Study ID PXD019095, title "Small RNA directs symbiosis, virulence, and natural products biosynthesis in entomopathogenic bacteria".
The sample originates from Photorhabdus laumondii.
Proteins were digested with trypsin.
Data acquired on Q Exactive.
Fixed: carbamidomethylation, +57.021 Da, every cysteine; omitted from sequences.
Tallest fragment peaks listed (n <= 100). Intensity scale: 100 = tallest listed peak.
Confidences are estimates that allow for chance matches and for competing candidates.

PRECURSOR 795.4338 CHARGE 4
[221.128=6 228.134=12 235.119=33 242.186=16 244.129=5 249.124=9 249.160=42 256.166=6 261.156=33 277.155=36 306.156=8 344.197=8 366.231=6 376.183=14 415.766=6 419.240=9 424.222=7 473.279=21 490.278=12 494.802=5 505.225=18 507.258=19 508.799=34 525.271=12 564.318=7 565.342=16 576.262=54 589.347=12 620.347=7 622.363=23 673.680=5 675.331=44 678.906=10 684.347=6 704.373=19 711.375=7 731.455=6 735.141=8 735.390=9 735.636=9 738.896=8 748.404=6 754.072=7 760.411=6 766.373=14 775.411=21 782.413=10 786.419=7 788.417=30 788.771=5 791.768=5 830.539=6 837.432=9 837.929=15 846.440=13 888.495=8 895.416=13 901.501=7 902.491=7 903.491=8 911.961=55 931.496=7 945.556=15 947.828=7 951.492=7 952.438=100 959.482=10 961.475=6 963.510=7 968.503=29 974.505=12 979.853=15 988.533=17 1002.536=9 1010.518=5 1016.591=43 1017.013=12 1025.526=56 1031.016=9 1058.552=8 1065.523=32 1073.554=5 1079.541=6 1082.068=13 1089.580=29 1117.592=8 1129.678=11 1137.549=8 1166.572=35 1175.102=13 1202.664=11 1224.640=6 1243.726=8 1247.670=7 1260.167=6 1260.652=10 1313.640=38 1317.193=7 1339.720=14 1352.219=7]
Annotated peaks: int. LN (228.134), int. PH (235.119), b2 (242.186), y2-NH3 (244.129), int. ALA (256.166), y2 (261.156), int. PHA (306.156), b7++ (366.231), y3 (376.183), b8++ (415.766), int. PHAL (419.240), b9++ (473.279), int. PHALA (490.278), y4 (505.225), b10++ (508.799), b11++ (565.342), y5 (576.262), int. PHALAV (589.347), b12++ (622.363), y6 (675.331), b13++ (678.906), b7 (731.455), y27++++ (735.141), y27++++ iso1 (735.390), y27++++ iso2 (735.636), y13++ (738.896), y14++ (782.413), y7 (788.417), y15-H2O++ (837.432), y15-NH3++ (837.929), y15++ (846.440), y8 (901.501), y8 iso1 (902.491), y16++ (911.961), b9 (945.556), y17++ (968.503), y27+++ (979.853), y9 (988.533), b10 (1016.591), y18-NH3++ (1017.013), y18++ (1025.526), y19-NH3++ (1073.554), y19++ (1082.068), y10 (1089.580), y20++ (1117.592), b11 (1129.678), y21-NH3++ (1166.572), y21++ (1175.102), y11 (1202.664), y22++ (1224.640), b12 (1243.726), y23++ (1260.167), y23++ iso1 (1260.652), y12 (1339.720), y25++ (1352.219)
Best match: IKPHALAVDALNLMQSHHITSLLVAEDNK
Match confidence: 99%
Also possible: n/a
Error: +2.9 ppm; Matched intensity: 62%; Cleavages seen: 24 of 28; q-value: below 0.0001; Neutral mass: 3177.706 Da